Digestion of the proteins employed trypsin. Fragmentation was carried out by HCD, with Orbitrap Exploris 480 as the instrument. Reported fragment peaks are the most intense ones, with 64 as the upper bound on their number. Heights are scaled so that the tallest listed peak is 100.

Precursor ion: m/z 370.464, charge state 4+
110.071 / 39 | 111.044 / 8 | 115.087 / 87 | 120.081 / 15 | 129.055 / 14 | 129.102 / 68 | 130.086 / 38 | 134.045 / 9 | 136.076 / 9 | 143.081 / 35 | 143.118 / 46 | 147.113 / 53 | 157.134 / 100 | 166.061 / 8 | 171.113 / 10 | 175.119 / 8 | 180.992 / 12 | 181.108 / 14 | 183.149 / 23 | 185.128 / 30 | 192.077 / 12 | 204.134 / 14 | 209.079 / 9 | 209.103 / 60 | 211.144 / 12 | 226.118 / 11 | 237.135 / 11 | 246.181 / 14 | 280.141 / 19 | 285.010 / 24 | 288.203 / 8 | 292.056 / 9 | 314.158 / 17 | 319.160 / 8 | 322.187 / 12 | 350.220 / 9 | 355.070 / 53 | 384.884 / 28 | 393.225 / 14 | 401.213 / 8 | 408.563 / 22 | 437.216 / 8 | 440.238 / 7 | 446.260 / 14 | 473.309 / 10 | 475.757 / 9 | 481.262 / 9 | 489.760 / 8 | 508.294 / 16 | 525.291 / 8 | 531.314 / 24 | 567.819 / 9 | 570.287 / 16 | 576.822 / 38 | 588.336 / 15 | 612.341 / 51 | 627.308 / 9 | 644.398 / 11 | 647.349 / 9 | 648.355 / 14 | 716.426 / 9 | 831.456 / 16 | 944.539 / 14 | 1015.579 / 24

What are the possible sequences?
1) AAIAHAIDKDNLVK, confident

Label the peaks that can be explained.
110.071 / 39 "immonium H" | 111.044 / 8 "?" | 115.087 / 87 "a2" | 120.081 / 15 "?" | 129.055 / 14 "?" | 129.102 / 68 "y1-H2O" | 130.086 / 38 "y1-NH3" | 134.045 / 9 "?" | 136.076 / 9 "?" | 143.081 / 35 "b2" | 143.118 / 46 "?" | 147.113 / 53 "y1" | 157.134 / 100 "?" | 166.061 / 8 "?" | 171.113 / 10 "?" | 175.119 / 8 "?" | 180.992 / 12 "?" | 181.108 / 14 "?" | 183.149 / 23 "?" | 185.128 / 30 "?" | 192.077 / 12 "?" | 204.134 / 14 "?" | 209.079 / 9 "?" | 209.103 / 60 "?" | 211.144 / 12 "?" | 226.118 / 11 "?" | 237.135 / 11 "?" | 246.181 / 14 "y2" | 280.141 / 19 "internal AHA" | 285.010 / 24 "?" | 288.203 / 8 "?" | 292.056 / 9 "?" | 314.158 / 17 "?" | 319.160 / 8 "?" | 322.187 / 12 "internal IAH" | 350.220 / 9 "?" | 355.070 / 53 "?" | 384.884 / 28 "y10 3+" | 393.225 / 14 "internal AIAH" | 401.213 / 8 "?" | 408.563 / 22 "y11 3+" | 437.216 / 8 "internal HAID" | 440.238 / 7 "?" | 446.260 / 14 "b9 2+" | 473.309 / 10 "y4" | 475.757 / 9 "?" | 481.262 / 9 "?" | 489.760 / 8 "?" | 508.294 / 16 "y9 2+" | 525.291 / 8 "?" | 531.314 / 24 "?" | 567.819 / 9 "y10-H2O 2+" | 570.287 / 16 "?" | 576.822 / 38 "y10 2+" | 588.336 / 15 "y5" | 612.341 / 51 "y11 2+" | 627.308 / 9 "?" | 644.398 / 11 "?" | 647.349 / 9 "?" | 648.355 / 14 "?" | 716.426 / 9 "y6" | 831.456 / 16 "y7" | 944.539 / 14 "y8" | 1015.579 / 24 "y9"

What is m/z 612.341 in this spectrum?
That's y11 2+ at m/z 612.341, in other words the last 11 residues (AHAIDKDNLVK), charge 2+.